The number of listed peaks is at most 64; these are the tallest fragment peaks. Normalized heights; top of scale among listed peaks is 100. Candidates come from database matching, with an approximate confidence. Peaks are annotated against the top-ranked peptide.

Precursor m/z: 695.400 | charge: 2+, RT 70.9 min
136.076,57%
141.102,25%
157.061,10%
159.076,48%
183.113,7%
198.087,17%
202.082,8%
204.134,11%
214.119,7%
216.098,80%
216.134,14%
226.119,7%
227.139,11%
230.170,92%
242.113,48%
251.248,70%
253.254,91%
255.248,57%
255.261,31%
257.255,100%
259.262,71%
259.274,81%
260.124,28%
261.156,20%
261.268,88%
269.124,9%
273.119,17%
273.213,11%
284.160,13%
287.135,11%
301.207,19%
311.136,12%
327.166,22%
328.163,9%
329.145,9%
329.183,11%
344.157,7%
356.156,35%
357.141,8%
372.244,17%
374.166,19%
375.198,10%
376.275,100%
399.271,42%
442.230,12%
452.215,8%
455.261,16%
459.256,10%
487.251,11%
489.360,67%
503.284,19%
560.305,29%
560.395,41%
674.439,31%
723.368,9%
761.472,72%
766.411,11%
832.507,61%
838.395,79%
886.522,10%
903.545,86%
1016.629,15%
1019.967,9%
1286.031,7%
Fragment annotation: 376.275 y1 +K(+229.16) | 489.360 y2 +L | 560.395 y3 +A | 674.439 y4 +N | 761.472 y5 +S | 832.507 y6 +A | 903.545 y7 +A | 1016.629 y8 +I | 159.076 b2 +SA | 260.124 b3 +T | 374.166 b4 +N | 487.251 b5 +I | 886.522 y7-NH3 | 242.113 b3-H2O | 356.156 b4-H2O | 357.141 b4-NH3 | 459.256 a5 | 269.124 internal ATN-H2O | 273.119 internal ASN | 287.135 internal ATN | 329.183 internal TNI | 344.157 internal AASN | 230.170 intact tag
Matches:
1) SATNIAASNALK(+229.16) (near certain, 99%)
Elemental formula: C56[13C]4H105N16[15N]O20 | Theoretical neutral mass: 1388.7826 Da | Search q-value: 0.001 | Protein: Talin (MGAL_10B081162, A0A8B6F0P5) | Location: 913-924 | Measured neutral mass: 1388.785 Da | Order not fixed by the main ion series: S1-A2

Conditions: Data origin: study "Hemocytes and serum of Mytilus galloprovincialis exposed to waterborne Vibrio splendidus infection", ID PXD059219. organism=Mytilus galloprovincialis. Mediterranean mussels were challenged with waterborne Vibrio splendidus for 24 hours and hemolymph proteomes were compared with unchallenged controls. Hemocytes and serum were analysed separately, each as a TMT 10-plex of 5 control and 5 infected pools, fractionated into 8 high-pH fractions. Recorded for this sample: run type: fraction series; material: hemocytes; tmt mix: 5 control and 5 Vibrio splendidus infected pools; fraction: high pH fraction 3. Cleaved with trypsin. Instrument: LTQ Orbitrap Elite.